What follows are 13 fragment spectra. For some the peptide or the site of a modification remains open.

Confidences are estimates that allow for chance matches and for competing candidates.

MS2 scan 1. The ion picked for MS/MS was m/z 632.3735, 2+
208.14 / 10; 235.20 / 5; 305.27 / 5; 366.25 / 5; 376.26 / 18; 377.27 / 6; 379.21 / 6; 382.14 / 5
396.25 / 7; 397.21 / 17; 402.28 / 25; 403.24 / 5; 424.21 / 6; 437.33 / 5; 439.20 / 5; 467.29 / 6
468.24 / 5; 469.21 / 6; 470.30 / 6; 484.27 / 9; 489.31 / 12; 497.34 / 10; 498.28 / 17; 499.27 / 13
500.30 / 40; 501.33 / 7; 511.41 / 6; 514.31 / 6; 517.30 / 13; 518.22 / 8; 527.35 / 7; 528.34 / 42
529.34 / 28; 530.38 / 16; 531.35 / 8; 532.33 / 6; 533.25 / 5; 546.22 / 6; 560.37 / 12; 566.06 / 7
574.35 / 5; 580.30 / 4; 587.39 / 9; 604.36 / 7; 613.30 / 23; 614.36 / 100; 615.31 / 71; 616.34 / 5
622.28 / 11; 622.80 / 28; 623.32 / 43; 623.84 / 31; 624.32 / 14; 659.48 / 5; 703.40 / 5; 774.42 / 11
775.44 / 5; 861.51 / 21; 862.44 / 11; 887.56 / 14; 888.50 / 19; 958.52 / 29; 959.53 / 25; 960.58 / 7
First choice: (itraq8)-ALAVSDLNR via the M+1 peak
Probability: 99%
Backbone bonds with an ion: 6 of 8
Protein: Pyruvate carboxylase, mitochondrial (PC, P11498)
Assigned peaks: 376.26 = b1, 377.27 = b1 isotope, 402.28 = y3, 403.24 = y3 isotope, 489.31 = b2, 500.30 = y4-NH3, 501.33 = y4-NH3 isotope, 517.30 = y4, 560.37 = b3, 604.36 = y5, 622.80 = precursor-H2O++, 623.84 = precursor-NH3++, 659.48 = b4, 703.40 = y6, 774.42 = y7, 775.44 = y7 isotope, 861.51 = b6, 862.44 = b6 isotope, 887.56 = y8

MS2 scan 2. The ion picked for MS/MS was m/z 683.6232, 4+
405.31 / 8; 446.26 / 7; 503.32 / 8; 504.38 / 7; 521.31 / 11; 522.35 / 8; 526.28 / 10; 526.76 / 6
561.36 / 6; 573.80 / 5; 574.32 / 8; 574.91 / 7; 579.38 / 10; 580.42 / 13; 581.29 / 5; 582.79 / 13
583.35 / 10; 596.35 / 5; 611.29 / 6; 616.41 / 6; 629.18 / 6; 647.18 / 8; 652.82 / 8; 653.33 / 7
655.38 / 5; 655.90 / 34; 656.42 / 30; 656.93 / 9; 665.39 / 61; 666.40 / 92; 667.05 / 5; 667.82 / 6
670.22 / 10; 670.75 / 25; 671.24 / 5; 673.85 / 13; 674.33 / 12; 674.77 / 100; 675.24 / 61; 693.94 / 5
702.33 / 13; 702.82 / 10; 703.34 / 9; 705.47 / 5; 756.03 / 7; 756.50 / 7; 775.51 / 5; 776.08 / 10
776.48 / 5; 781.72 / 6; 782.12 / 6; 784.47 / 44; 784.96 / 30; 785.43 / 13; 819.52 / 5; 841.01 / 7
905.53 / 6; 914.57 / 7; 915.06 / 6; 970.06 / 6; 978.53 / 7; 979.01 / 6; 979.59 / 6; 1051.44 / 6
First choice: EAGGNM(ox)SIQFLGTVYK(itraq8)VNILTR
Probability: 90%
Backbone bonds with an ion: 6 of 21
Protein: Propionyl-CoA carboxylase alpha chain, mitochondrial (PCCA, P05165)
Assigned peaks: 526.28 = b10++, 582.79 = b11++, 616.41 = y5, 655.90 = y8++, 702.33 = b14-H2O++, 784.47 = y11++, 841.01 = y12++, 914.57 = y13++, 978.53 = y14++, 1051.44 = b10

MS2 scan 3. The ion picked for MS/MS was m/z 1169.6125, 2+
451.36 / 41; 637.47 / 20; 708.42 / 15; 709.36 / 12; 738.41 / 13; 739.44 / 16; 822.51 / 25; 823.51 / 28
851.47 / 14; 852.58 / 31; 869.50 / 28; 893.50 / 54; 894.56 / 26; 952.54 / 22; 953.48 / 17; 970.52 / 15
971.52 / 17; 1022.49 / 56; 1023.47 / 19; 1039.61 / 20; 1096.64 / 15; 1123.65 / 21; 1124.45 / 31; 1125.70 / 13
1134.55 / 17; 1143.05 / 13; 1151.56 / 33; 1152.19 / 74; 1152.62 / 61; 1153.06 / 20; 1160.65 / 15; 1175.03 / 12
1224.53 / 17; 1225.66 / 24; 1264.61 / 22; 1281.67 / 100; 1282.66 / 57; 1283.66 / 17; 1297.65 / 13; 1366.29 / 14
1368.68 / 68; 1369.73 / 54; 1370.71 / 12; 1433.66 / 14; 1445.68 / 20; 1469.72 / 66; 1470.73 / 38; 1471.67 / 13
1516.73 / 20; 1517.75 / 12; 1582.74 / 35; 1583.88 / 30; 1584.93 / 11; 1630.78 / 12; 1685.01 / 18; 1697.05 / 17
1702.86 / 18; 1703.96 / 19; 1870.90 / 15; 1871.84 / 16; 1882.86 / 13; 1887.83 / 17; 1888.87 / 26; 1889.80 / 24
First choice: INTQWLLTSGTTEANAWK(itraq8)
Probability: 99%
Backbone bonds with an ion: 12 of 17
Protein: Streptavidin (P22629)
Assigned peaks: 451.36 = y1, 637.47 = y2, 708.42 = y3, 738.41 = b6-H2O, 739.44 = b6-NH3, 822.51 = y4, 851.47 = b7-H2O, 869.50 = b7, 893.50 = y5, 894.56 = y5 isotope, 952.54 = b8-H2O, 970.52 = b8, 1022.49 = y6, 1023.47 = y6 isotope, 1039.61 = b9-H2O, 1096.64 = b10-H2O, 1123.65 = y7, 1160.65 = precursor-H2O++, 1224.53 = y8, 1264.61 = y9-NH3, 1281.67 = y9, 1282.66 = y9 isotope, 1368.68 = y10, 1369.73 = y10 isotope, 1445.68 = b13, 1469.72 = y11, 1470.73 = y11 isotope, 1516.73 = b14, 1517.75 = b14 isotope, 1582.74 = y12, 1583.88 = y12 isotope, 1630.78 = b15, 1870.90 = b17-NH3, 1871.84 = b17-NH3 isotope, 1887.83 = b17

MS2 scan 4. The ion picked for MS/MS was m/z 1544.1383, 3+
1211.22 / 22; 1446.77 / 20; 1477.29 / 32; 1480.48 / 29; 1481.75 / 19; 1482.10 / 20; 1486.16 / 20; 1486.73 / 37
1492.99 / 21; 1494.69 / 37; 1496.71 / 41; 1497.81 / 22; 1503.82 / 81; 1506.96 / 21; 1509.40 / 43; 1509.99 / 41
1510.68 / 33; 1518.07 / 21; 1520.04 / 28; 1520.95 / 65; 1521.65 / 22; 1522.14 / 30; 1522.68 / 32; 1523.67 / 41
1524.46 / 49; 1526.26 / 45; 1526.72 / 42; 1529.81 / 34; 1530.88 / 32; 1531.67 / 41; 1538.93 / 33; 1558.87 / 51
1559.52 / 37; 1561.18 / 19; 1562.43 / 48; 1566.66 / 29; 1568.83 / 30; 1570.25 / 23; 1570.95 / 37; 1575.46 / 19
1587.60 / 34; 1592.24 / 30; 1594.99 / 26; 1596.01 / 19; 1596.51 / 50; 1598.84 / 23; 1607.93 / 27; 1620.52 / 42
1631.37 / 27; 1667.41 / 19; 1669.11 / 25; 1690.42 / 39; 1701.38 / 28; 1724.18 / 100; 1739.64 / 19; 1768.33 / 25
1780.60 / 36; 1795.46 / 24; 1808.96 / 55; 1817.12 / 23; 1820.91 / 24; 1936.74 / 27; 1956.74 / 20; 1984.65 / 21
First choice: (itraq8)-K(itraq8)PSETQELVQQVLSLATQDSDNPDLRDRGYIYWR via the M+1 peak
Probability: 50%
Assigned peaks: 1510.68 = b22++, 1559.52 = b23++, 1607.93 = b24-H2O++, 1808.96 = b27++, 1820.91 = y14-H2O

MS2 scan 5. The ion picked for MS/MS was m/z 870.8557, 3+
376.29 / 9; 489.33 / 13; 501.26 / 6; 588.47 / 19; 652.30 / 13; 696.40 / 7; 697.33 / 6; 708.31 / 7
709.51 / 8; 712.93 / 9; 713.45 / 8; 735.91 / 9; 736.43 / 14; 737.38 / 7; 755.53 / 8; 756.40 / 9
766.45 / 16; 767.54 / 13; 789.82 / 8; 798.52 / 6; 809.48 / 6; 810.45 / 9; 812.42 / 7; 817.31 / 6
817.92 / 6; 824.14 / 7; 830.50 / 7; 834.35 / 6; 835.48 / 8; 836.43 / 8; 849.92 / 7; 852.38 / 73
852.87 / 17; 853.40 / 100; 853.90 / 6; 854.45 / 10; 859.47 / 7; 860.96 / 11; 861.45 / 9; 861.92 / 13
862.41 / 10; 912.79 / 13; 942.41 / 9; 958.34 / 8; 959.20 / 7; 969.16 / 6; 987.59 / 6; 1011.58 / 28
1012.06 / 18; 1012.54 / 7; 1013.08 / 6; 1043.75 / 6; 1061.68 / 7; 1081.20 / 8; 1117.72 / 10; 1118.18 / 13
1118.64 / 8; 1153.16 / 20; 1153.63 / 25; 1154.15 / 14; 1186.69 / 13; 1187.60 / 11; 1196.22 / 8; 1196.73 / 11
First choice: (itraq8)-AIVPILLDANVSTYDK(itraq8)IR via the M+1 peak
Probability: 40%
Assigned peaks: 376.29 = b1, 489.33 = b2, 588.47 = b3, 712.93 = b11++, 735.91 = y10++, 756.40 = b12++, 798.52 = b5, 835.48 = y4, 849.92 = y12++, 1011.58 = y15++, 1117.72 = y17++, 1186.69 = y7, 1187.60 = y7 isotope

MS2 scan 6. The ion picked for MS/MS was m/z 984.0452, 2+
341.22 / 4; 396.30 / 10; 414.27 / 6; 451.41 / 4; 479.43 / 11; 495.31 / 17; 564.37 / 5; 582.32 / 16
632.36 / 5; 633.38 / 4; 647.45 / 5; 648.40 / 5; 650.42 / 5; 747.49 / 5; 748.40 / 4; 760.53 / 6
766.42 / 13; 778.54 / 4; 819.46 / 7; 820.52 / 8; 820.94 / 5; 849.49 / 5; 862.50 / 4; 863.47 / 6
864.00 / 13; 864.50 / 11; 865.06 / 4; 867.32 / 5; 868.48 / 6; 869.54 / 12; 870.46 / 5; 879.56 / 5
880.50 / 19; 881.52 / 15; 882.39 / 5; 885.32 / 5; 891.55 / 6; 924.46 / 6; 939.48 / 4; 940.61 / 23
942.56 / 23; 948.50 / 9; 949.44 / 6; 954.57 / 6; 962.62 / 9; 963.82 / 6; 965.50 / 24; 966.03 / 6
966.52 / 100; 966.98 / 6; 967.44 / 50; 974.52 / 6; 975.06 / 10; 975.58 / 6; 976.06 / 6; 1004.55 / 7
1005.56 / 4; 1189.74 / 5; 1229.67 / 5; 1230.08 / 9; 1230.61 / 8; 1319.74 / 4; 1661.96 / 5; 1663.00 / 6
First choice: (itraq8)-LN(deam)DLEDALQQAK(itraq8)
Probability: 70%
Assigned peaks: 451.41 = y1, 632.36 = y3-H2O, 650.42 = y3, 760.53 = y4-H2O, 766.42 = y11-H2O++, 778.54 = y4, 862.50 = a5, 891.55 = y5, 962.62 = y6, 975.06 = precursor-H2O++, 1319.74 = y9

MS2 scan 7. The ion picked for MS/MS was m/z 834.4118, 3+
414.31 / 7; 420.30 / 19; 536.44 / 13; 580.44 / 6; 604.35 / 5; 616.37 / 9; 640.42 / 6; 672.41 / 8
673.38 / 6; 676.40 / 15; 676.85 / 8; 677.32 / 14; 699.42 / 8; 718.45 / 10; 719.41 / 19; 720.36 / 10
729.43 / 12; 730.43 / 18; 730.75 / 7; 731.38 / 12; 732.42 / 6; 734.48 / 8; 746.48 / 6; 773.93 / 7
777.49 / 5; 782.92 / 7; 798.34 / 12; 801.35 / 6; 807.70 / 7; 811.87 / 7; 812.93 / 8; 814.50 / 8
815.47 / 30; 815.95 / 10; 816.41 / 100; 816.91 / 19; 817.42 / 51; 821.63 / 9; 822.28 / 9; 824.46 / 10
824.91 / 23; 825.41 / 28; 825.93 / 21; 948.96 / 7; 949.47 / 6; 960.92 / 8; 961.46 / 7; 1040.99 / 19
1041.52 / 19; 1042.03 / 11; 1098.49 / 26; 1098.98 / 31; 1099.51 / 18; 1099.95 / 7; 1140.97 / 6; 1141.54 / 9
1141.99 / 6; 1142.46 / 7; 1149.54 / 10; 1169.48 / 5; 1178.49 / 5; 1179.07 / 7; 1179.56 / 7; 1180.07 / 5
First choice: (itraq8)-DAIN(deam)QGMDEELERDEK(itraq8)
Probability: 20%
Alternative assignments: (itraq8)-DAINQGMDEELERDEK(itraq8) via the M+1 peak [5%]; (itraq8)-DAINQ(deam)GMDEELERDEK(itraq8) [5%]
Assigned peaks, assuming the first: 420.30 = b1, 580.44 = y2, 604.35 = b3, 640.42 = b9++, 676.40 = y8++, 719.41 = b4, 720.36 = b4 isotope, 816.91 = b12-H2O++, 949.47 = y13++, 961.46 = b14++, 1041.52 = y15++

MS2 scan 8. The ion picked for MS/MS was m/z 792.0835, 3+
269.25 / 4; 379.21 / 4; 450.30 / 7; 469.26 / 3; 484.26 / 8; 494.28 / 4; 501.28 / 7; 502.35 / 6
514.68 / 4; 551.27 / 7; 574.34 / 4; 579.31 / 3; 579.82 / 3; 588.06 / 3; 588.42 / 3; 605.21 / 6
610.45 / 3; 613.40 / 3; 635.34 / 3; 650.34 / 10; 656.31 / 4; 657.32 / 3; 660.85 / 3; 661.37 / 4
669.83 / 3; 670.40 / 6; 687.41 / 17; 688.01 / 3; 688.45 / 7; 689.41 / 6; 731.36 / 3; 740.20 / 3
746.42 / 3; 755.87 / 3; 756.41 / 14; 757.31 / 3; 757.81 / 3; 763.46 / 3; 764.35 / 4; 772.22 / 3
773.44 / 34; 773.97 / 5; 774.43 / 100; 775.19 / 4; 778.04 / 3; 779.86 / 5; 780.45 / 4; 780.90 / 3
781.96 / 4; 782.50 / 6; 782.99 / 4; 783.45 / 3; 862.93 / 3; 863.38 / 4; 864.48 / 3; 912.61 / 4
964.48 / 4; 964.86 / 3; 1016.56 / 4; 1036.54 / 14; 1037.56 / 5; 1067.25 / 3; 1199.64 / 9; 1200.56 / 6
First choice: FTEFK(itraq8)AFYGDTLVTGFAR
Probability: 90%
Backbone bonds with an ion: 7 of 17
Protein: Methylcrotonoyl-CoA carboxylase beta chain, mitochondrial (MCCC2, Q9HCC0)
Assigned peaks: 450.30 = y4, 551.27 = y5, 650.34 = y6, 746.42 = y7-NH3, 755.87 = b10++, 763.46 = y7, 862.93 = b12++, 912.61 = b13++, 1036.54 = y10, 1037.56 = y10 isotope, 1199.64 = y11, 1200.56 = y11 isotope

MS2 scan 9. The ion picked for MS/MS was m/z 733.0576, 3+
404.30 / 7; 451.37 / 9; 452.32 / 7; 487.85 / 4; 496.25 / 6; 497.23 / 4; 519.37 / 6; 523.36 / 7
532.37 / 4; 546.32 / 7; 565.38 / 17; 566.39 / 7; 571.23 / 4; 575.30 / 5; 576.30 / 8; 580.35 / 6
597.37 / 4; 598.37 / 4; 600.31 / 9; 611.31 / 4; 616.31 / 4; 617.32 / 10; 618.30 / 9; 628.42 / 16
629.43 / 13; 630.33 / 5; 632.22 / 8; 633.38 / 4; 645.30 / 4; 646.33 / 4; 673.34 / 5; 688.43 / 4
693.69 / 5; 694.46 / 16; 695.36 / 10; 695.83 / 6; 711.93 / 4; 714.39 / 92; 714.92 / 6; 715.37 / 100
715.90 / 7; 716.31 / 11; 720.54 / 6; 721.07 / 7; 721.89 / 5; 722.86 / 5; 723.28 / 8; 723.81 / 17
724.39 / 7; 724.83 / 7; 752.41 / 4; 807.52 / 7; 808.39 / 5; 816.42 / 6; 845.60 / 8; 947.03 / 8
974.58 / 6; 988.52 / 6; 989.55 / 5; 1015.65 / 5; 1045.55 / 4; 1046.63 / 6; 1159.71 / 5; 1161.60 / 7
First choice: (itraq8)-VQALEEANN(deam)DLENK(itraq8) via the M+1 peak
Probability: 90%
Backbone bonds with an ion: 10 of 13
Protein: Keratin, type I cytoskeletal 9 (KRT9, P35527)
Assigned peaks: 404.30 = b1, 451.37 = y1, 523.36 = b7++, 532.37 = b2, 565.38 = y2, 566.39 = y2 isotope, 576.30 = y7++, 580.35 = b8++, 694.46 = y3, 807.52 = y4, 816.42 = b12++, 845.60 = b5, 974.58 = b6, 1045.55 = b7, 1159.71 = b8

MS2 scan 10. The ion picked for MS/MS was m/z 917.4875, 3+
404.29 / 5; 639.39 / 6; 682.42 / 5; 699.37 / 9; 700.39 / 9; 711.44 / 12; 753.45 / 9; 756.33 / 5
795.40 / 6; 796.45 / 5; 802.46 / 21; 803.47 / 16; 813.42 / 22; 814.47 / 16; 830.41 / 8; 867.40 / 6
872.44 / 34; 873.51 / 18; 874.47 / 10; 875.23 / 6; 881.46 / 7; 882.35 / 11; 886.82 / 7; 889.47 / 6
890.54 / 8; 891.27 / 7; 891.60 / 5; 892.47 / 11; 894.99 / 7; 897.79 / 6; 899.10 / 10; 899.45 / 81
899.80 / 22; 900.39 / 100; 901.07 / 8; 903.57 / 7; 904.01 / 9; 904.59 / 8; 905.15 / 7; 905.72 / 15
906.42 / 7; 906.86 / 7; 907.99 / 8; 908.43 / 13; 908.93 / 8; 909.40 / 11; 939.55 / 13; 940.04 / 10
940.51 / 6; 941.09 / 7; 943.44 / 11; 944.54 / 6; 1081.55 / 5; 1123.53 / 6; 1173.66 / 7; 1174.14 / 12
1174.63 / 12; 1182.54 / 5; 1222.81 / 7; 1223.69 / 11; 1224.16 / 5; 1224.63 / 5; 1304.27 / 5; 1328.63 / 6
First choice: (itraq8)-VFTTQELVQAFTHAPATLEADR via the M+1 peak
Probability: 45%
Assigned peaks: 404.29 = b1, 700.39 = y13++ or y19+++, 711.44 = b10++, 753.45 = b4, 872.44 = y8, 873.51 = y8 isotope, 881.46 = b5, 904.01 = b13++, 939.55 = b14++, 943.44 = y9, 944.54 = y9 isotope, 1123.53 = b7, 1173.66 = y21++, 1222.81 = b8, 1328.63 = y12

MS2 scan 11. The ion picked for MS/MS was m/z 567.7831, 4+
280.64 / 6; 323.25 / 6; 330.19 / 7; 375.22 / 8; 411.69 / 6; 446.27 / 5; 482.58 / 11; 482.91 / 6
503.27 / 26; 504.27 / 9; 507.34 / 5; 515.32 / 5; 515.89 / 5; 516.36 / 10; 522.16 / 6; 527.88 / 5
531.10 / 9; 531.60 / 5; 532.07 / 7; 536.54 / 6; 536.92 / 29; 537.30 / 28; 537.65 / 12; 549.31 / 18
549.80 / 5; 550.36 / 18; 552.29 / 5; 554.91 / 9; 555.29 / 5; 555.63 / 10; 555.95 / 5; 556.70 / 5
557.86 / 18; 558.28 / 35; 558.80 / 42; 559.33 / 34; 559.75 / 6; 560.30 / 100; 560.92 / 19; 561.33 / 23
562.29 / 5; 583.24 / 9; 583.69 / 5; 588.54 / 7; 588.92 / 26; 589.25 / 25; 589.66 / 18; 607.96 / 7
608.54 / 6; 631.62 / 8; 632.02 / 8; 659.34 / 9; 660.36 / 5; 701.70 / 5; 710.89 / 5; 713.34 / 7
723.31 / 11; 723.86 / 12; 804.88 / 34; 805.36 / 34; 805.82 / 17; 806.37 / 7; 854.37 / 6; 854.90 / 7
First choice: (itraq8)-NAHSATTWSGQYVGGAEAR via the M+1 peak
Probability: 70%
Alternative assignments: (itraq8)-N(deam)AHSATTWSGQYVGGAEAR [10%]
Assigned peaks, assuming the first: 375.22 = y3, 446.27 = y4, 503.27 = y5, 560.30 = y6, 659.34 = y7 or b10++, 723.31 = b11++, 805.36 = b12++

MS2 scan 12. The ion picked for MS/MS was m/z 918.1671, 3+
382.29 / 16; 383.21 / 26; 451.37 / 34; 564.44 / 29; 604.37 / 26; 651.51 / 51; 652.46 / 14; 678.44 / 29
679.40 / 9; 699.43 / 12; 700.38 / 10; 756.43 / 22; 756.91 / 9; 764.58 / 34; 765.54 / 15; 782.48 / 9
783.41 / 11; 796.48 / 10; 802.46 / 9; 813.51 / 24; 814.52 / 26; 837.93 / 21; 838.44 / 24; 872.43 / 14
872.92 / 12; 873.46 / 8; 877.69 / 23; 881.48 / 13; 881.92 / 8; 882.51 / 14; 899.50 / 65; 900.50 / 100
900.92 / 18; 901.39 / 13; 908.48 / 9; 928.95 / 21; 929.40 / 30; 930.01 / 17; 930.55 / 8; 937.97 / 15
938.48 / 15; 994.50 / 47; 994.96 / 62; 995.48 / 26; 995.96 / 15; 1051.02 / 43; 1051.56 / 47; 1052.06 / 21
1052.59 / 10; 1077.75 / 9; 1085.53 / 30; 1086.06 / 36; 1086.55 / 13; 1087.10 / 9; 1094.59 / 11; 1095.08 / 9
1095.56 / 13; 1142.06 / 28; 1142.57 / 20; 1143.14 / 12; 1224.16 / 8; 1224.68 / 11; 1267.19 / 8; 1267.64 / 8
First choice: (itraq8)-QIK(itraq8)RMVSSYVGENAEFER via the M+1 peak
Probability: 35%
Assigned peaks: 383.21 = y6++, 451.37 = y3, 651.51 = y5, 652.46 = y5 isotope, 900.92 = b10++, 929.40 = b11++, 994.50 = b12++, 1051.56 = b13++, 1077.75 = b14-H2O++, 1224.68 = b16++

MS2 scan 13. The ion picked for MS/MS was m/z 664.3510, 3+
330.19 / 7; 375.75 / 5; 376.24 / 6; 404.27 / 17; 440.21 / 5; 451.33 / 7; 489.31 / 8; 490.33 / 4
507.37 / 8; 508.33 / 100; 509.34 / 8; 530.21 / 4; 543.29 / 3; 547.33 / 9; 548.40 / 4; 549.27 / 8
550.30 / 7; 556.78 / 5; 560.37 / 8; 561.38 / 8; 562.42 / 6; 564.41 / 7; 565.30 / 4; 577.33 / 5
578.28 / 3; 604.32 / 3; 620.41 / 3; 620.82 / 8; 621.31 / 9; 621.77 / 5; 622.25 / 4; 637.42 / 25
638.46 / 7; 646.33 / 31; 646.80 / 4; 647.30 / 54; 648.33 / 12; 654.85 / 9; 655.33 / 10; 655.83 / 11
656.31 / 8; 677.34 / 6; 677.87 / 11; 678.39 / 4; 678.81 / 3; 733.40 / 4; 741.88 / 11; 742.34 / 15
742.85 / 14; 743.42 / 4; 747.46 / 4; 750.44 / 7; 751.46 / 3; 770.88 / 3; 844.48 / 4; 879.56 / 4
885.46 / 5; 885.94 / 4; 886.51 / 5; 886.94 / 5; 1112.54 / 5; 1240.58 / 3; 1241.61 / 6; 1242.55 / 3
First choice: (itraq8)-ALEESN(deam)YELEGK(itraq8)
Probability: 90%
Backbone bonds with an ion: 8 of 11
Protein: Keratin, type I cytoskeletal 10 (KRT10, P13645)
Assigned peaks: 376.24 = b1, 451.33 = y1, 489.31 = b2, 508.33 = y2, 509.34 = y2 isotope, 556.78 = b7++, 621.31 = b8++, 637.42 = y3, 638.46 = y3 isotope, 677.87 = b9++, 742.34 = b10++, 747.46 = b4, 750.44 = y4, 751.46 = y4 isotope, 770.88 = b11++, 879.56 = y5, 1112.54 = b7, 1241.61 = b8, 1242.55 = b8 isotope

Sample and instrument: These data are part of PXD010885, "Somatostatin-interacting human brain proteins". The sample under study is from Homo sapiens. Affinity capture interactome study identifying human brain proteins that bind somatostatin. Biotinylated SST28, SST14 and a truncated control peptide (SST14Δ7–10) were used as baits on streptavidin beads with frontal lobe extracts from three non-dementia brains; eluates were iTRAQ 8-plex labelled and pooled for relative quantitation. Conditions of this sample: material: brain frontal lobe extract; clinical group: non-dementia postmortem; extract: streptavidin affinity capture eluate with biotinylated somatostatin peptide baits; mixed baits: SST28, SST14, SST14Δ7–10 control. Protease for the digest: trypsin. Run on Orbitrap Fusion ETD, fragmented with CID. Low-resolution MS/MS; allow 0.5 m/z on fragment masses.